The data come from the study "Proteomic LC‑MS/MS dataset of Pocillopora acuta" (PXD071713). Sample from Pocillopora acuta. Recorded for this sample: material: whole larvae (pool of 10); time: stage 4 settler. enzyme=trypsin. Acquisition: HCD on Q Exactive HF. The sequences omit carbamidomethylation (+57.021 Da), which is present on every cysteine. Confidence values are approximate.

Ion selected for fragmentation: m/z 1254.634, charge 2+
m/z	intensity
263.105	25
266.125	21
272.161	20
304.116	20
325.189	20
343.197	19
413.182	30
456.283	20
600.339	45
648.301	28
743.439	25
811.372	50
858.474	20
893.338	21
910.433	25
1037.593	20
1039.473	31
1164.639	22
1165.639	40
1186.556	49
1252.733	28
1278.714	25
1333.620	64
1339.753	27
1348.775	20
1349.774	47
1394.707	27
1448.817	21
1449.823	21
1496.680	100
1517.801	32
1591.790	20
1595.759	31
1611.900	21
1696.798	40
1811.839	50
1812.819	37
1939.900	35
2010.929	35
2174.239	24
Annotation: [(648.301, "y7"), (811.372, "y8"), (910.433, "y9"), (1039.473, "y10"), (1186.556, "y11"), (1333.620, "y12"), (1496.680, "y13"), (1595.759, "y14"), (1696.798, "y15"), (1811.839, "y16"), (1939.900, "y17"), (2010.929, "y18"), (272.161, "internal LTG"), (343.197, "internal TGLA")]
Top hit: LLTGLAQDTVYFFEVYANSGSGR - strong, 90%
Mods: none | Chemical formula: C114H170N28O36 | Explained intensity: 46% | Backbone bonds with an ion: 12 of 22